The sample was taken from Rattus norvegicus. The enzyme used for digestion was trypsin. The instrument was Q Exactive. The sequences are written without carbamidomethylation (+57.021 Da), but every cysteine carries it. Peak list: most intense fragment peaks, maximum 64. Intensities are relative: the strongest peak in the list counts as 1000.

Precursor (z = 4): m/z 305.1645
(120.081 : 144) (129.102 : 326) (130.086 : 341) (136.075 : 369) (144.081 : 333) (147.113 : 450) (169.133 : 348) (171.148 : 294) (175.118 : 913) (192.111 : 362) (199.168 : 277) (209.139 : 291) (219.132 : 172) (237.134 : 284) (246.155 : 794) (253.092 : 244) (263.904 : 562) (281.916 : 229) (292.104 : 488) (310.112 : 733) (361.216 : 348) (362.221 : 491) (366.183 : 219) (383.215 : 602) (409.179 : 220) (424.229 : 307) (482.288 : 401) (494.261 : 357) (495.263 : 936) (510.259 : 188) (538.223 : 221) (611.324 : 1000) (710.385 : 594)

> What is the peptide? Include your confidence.
VVGDHVEVHAR (99%)

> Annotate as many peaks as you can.
171.15 a_2; 175.12 y_1; 192.11 y_3 2+; 209.14 internal HV-CO; 237.13 internal HV; 246.16 y_2; 253.09 internal DH; 310.11 internal GDH; 366.18 y_3-NH3; 383.22 y_3; 409.18 internal VGDH; 424.23 y_7 2+; 482.29 y_4; 510.26 y_9 2+; 611.32 y_5; 710.39 y_6

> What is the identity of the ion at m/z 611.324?
The signal at m/z 611.324 is annotated y_5: the last 5 residues (EVHAR), charge 1+.

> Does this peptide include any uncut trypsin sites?
Zero.

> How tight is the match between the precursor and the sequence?
With a calculated m/z of 305.1651, the error comes to -1.9 ppm.

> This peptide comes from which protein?
Heat shock protein beta-6 (Hspb6, P97541), residues 92 to 102.